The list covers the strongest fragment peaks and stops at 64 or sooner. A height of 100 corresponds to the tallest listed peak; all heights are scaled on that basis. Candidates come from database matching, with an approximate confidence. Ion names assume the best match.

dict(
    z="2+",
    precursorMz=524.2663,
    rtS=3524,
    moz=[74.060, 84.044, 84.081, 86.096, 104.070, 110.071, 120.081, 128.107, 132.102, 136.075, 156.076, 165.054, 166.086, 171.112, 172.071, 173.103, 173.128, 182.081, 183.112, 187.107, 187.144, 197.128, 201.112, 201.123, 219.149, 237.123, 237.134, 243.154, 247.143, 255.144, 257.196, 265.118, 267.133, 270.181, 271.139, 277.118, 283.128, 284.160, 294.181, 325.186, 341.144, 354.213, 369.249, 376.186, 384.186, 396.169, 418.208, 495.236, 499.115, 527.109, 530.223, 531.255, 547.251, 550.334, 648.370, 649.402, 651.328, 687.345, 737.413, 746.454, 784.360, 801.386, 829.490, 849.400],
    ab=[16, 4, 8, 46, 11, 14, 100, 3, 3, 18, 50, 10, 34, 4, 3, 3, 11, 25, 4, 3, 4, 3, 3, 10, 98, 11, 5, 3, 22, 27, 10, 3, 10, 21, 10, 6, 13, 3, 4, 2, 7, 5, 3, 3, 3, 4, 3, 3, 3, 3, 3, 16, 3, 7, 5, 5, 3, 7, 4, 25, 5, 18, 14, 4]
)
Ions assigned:
mz,ion
156.076,y1 +H
255.144,y2 +V
384.186,y3 +E
531.255,y4 +F
687.345,y6 +GV
801.386,y7 +N
247.143,b2 +FV
418.208,b4 +NG
237.134,y2-H2O
784.360,y7-NH3
219.149,a2
172.071,int NG
271.139,int VNG
277.118,int FE
376.186,int VFE
84.044,immonium E-H2O
110.071,immonium H
120.081,immonium F
Peptide candidates:
- FVNGVFEVH | confident, 99%
Modifications: none
Chemical formula: C50H70N12O13
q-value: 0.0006
Source protein: Gamma-interferon-inducible protein 16 (IFI16, Q16666)
Species: Homo sapiens
Observed mass: 1046.518 Da
Stretches of unproven order: F1-V2

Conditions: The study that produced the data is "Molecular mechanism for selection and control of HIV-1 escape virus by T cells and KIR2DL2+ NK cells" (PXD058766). Species in the dataset: Homo sapiens and Human immunodeficiency virus 1. The study examines how HLA-C*12:02-restricted CD8+ T cells select an HIV-1 Pol escape mutant (PolV472A) and how KIR2DL2+ NK cells recognise cells infected with it. HLA class I immunopeptidomes were profiled from CD4.221-C*12:02 cells infected with wild-type NL4-3 or the PolV472A mutant virus, each sample split into odd and even HPLC fraction pools. Experimental condition: strain: CD4.221-C*12:02; material: B lymphoblastoid cells; treatment: HIV-1 NL4-3 infection; genotype: virus wild type; time: 3 days post infection; extract: HLA class I peptides (W6/32 immunoprecipitation); fraction: odd fraction pool. The peptides were analyzed without enzymatic digestion. Note that the instrument was Q Exactive HF.